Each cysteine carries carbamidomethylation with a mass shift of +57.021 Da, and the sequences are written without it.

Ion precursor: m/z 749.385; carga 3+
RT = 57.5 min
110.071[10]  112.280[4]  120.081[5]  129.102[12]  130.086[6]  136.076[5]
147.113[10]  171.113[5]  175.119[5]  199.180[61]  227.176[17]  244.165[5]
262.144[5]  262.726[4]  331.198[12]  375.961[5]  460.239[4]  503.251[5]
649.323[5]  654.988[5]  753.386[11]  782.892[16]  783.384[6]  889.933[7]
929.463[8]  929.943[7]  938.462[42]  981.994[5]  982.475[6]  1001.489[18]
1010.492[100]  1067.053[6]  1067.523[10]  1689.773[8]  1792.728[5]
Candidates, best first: {"LIGSPVDLTYRYDHLGDSPK": "99%"}
PTMs: none | Chemical formula: C101H156N26O32 | Backbone bonds with an ion: 11 of 19 | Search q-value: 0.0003 | Protein match: NADH-ubiquinone oxidoreductase 75 kDa subunit, mitochondrial (Ndufs1, Q91VD9)
Peaks accounted for: 110.071 is Imm-H, 129.102 is y1-H2O, 130.086 is y1-NH3, 136.076 is Imm-Y, 147.113 is y1, 171.113 is int IG, 199.180 is a2, 227.176 is b2, 244.165 is y2, 331.198 is y3, 503.251 is y5, 654.988 is y17+++, 753.386 is y7, 782.892 is y13++, 889.933 is y15++, 929.463 is y16-H2O++, 929.943 is y16-NH3++, 938.462 is y16++, 981.994 is y17++, 1001.489 is y18-H2O++, 1010.492 is y18++, 1067.053 is y19++

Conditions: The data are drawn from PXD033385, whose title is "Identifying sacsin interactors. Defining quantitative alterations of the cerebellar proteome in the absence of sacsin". Species listed for the study: Homo sapiens and Mus musculus. Digestion enzyme: trypsin. Dissociation method: HCD.